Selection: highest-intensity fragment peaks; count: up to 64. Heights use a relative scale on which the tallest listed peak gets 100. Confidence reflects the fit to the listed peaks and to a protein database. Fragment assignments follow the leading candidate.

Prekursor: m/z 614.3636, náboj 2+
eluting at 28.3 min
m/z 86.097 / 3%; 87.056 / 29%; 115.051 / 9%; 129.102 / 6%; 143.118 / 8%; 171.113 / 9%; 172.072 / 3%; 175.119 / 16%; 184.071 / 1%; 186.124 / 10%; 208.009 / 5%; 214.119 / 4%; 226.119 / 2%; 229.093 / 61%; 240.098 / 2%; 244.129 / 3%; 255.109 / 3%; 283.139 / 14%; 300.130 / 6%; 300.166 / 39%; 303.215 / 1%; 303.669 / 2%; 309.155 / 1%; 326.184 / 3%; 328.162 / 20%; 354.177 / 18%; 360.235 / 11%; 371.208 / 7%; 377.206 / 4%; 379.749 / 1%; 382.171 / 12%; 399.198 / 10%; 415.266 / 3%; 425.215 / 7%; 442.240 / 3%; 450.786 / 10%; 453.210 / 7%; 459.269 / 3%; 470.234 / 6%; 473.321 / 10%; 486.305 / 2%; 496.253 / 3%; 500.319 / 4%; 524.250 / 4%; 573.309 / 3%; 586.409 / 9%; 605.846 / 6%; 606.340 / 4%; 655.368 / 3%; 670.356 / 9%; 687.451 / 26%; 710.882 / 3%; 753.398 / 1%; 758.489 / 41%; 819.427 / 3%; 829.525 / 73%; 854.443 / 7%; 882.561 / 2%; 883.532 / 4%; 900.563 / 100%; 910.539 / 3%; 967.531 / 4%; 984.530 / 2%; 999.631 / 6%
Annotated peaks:
| m/z | ion |
|---|---|
| 175.119 | y1 |
| 303.215 | y2 |
| 360.235 | y3 |
| 473.321 | y4 |
| 586.409 | y5 |
| 687.451 | y6 |
| 758.489 | y7 |
| 379.749 | y7^2+ |
| 829.525 | y8 |
| 415.266 | y8^2+ |
| 900.563 | y9 |
| 450.786 | y9^2+ |
| 999.631 | y10 |
| 500.319 | y10^2+ |
| 115.051 | b2 |
| 229.093 | b3 |
| 328.162 | b4 |
| 399.198 | b5 |
| 470.234 | b6 |
| 883.532 | y9-NH3 |
| 382.171 | b5-NH3 |
| 453.210 | b6-NH3 |
| 524.250 | b7-NH3 |
| 87.056 | a2 |
| 300.166 | a4 |
| 442.240 | a6 |
| 605.846 | prec-NH3^2+ |
| 143.118 | int. VA-CO |
| 171.113 | int. VA |
| 172.072 | int. GN |
| 186.124 | int. GK |
| 214.119 | int. NV |
| 226.119 | int. AAT-H2O |
| 244.129 | int. AAT |
| 86.097 | imm L/I |
Top hit: GGNVAAATLIGKR
Reliability: 0.99
Precursor error: +2.5 ppm; Share of listed intensity explained: 81%; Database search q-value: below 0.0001; Protein match: Large ribosomal subunit protein uL18 (rplR, A0A105YB57); Position in protein: 69-81; Residues whose order the peaks leave open: none

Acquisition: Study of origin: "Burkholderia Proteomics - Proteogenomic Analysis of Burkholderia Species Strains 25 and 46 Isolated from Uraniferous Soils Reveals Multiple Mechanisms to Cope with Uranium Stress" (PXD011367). The sample was taken from Burkholderia sp. H5.7(2011). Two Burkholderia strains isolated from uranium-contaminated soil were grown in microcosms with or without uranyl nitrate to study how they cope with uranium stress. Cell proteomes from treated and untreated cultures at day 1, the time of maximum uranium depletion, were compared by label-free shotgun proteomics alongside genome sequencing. Sample conditions: strain: SRS-46; genome: SAMN08567954; material: cells; treatment: untreated (no uranium); dose: 0 µM uranium; time: 1 day; medium: 4 M medium with 0.04% yeast extract. Enzymatic digestion was performed using trypsin. For these measurements the instrument was Q Exactive.